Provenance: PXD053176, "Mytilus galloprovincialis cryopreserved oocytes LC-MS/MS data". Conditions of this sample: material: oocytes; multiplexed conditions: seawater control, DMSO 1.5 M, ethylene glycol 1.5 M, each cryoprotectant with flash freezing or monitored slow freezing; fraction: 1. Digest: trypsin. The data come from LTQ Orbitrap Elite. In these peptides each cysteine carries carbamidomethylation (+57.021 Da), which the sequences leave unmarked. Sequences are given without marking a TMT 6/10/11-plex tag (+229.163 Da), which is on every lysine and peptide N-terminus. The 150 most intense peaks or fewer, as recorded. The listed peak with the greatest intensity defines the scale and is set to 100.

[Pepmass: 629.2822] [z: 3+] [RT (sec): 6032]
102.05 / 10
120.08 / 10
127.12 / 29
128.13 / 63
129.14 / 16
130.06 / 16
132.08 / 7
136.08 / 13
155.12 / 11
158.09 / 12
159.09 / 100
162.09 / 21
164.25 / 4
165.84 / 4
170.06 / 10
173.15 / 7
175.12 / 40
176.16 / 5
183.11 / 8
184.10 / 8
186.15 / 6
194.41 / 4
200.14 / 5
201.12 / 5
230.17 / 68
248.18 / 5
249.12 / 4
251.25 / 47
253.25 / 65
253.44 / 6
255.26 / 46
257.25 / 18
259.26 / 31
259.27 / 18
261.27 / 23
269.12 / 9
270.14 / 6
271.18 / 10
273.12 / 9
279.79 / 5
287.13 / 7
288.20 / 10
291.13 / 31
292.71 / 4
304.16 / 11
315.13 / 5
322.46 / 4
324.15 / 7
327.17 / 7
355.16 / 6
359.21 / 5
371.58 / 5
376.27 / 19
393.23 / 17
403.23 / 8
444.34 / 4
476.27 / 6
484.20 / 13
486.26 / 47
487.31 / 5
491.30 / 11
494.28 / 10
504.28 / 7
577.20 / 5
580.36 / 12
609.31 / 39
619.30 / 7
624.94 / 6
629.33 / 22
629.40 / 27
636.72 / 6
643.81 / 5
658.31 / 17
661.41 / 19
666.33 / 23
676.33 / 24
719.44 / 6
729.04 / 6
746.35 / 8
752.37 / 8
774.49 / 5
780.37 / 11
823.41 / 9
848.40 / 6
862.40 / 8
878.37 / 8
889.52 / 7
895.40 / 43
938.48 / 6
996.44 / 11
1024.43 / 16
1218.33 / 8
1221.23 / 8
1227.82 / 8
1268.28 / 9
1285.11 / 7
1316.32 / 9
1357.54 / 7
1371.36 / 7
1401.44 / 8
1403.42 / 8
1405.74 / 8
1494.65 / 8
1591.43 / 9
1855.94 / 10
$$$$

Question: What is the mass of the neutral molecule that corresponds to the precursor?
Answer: Mass (neutral) 1884.825 Da, computed as (m/z − 1.00728) × 3.

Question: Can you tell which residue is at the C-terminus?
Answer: Arginine, i.e. R.

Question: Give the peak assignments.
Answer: 175.12 is y1, 304.16 is y2, 403.23 is y3, 504.28 is y4, 619.30 is y5, 676.33 is y6, 862.40 is y7, 393.23 is b1, 494.28 is b2, 609.31 is b3, 666.33 is b4, 780.37 is b5, 895.40 is b6, 1024.43 is b7, 158.09 is y1-NH3, 287.13 is y2-NH3, 486.26 is y4-H2O, 658.31 is y6-H2O, 476.27 is b2-H2O, 878.37 is b6-NH3, 752.37 is a5, 996.44 is a7, 102.05 is Imm-E, 136.08 is Imm-Y, 159.09 is Imm-W, 230.17 is tag ion, 127.12 is tag reporter, 128.13 is tag reporter, 129.14 is tag reporter

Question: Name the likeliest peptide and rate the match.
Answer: YTDGNDEWGDTVER
Assignment confidence: almost certain, 99%

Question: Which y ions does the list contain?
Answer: y1, y2, y3, y4, y5, y6 and y7.

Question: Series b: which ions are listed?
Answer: b1, b2, b3, b4, b5, b6 and b7.